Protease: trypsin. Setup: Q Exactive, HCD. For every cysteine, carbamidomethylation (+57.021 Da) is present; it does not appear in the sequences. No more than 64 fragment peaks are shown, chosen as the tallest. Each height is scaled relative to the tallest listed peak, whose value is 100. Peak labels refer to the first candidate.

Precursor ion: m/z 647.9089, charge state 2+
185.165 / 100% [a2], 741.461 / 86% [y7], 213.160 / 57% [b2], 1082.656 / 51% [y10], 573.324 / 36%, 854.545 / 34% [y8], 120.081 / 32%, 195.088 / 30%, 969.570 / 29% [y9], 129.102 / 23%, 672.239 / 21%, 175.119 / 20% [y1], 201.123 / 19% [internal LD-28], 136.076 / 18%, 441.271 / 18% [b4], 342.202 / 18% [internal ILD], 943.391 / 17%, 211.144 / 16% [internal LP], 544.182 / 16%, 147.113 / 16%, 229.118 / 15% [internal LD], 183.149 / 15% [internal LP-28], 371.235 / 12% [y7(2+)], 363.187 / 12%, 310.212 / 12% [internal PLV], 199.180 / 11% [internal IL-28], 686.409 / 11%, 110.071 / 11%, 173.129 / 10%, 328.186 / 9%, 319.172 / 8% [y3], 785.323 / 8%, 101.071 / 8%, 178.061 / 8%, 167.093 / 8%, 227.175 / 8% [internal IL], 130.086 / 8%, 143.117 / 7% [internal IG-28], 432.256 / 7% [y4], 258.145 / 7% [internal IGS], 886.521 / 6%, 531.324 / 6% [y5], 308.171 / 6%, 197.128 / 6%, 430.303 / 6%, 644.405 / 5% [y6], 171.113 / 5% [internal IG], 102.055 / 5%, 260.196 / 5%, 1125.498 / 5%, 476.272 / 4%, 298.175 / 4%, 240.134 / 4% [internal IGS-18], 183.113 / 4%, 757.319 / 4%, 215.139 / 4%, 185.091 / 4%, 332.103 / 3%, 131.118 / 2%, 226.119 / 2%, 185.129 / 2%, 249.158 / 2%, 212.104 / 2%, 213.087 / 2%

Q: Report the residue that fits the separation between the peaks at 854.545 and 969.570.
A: Difference 115.025, in line with aspartate (D) (residue mass 115.027).

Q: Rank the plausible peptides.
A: VILDLPLVIGSR
Conf.: 0.99

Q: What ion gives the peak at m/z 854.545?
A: m/z 854.545 is due to y8, that is, the last 8 residues (LPLVIGSR), charge 1+.